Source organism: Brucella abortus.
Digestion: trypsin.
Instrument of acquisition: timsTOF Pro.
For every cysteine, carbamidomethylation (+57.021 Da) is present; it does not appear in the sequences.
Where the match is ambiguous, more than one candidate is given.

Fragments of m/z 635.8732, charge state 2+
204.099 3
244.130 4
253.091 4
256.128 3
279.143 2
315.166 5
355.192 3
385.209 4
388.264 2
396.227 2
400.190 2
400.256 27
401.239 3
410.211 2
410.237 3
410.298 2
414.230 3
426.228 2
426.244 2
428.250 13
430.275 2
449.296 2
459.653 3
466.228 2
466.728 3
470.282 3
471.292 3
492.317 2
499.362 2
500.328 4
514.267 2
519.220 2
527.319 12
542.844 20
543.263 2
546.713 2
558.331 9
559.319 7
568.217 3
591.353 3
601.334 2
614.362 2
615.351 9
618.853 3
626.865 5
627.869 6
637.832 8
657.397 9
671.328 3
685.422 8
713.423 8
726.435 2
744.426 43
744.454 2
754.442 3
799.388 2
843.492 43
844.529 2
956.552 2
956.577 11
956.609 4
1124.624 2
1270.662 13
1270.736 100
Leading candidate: ADKLVSVSAPGVK (prob. 99%)
Error: +2.0 ppm; Share of listed intensity explained: 71%; Backbone bonds with an ion: 9 of 12; Source protein: YncI copper-binding domain-containing protein (BruAb1_0054, Q57FW2); Position in protein: 233-245; Protein's organism: Brucella abortus; Precursor neutral mass: 1269.732 Da
Matched peaks: 244.13 internal DK | 256.13 internal SAP | 315.17 b3 | 400.26 y4 | 410.24 b4-H2O | 428.25 b4 | 470.28 y10-NH3^2 | 471.29 y5 | 527.32 b5 | 542.84 y11^2 | 558.33 y6 | 591.35 y12-H2O^2 | 626.87 precursor-H2O^2 | 657.40 y7 | 685.42 a7 | 713.42 b7 | 744.43 y8 | 843.49 y9 | 956.58 y10 | 1124.62 b12 | 1270.74 precursor